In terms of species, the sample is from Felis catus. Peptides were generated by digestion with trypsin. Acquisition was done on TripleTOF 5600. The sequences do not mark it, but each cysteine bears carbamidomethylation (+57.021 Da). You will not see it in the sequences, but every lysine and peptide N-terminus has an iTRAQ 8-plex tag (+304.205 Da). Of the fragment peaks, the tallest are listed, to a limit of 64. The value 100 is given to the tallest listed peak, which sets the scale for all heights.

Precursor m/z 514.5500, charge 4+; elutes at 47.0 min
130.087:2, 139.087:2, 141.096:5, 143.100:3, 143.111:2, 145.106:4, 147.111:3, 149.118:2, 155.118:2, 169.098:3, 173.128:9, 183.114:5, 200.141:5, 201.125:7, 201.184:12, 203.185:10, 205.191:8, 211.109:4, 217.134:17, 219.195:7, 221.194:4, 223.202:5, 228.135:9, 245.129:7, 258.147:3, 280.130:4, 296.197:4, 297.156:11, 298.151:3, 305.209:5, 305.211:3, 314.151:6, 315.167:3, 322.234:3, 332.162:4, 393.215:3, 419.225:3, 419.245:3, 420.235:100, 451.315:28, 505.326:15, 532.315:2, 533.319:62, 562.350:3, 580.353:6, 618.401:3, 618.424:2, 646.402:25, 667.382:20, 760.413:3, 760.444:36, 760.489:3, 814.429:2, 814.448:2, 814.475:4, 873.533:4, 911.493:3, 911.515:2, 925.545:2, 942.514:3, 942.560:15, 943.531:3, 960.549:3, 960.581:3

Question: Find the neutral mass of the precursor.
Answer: 2054.171 Da, which is the difference m/z − 1.00728 multiplied by 4.

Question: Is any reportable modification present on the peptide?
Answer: The answer is no.

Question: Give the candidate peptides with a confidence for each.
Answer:
1. DLLNLSLAPFSEK	0.99

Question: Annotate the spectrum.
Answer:
- y1, 451.315
- y2, 580.353
- y3, 667.382
- y4, 814.448
- y5, 911.515
- b1, 420.235
- b2, 533.319
- b3, 646.402
- b4, 760.444
- b5, 873.533
- b6, 960.581
- y2-18, 562.350
- b6-18, 942.560
- b6-17, 943.531
- a2, 505.326
- a3, 618.424
- internal NLS-18, 297.156
- internal NLS, 315.167
- whole tag, 305.209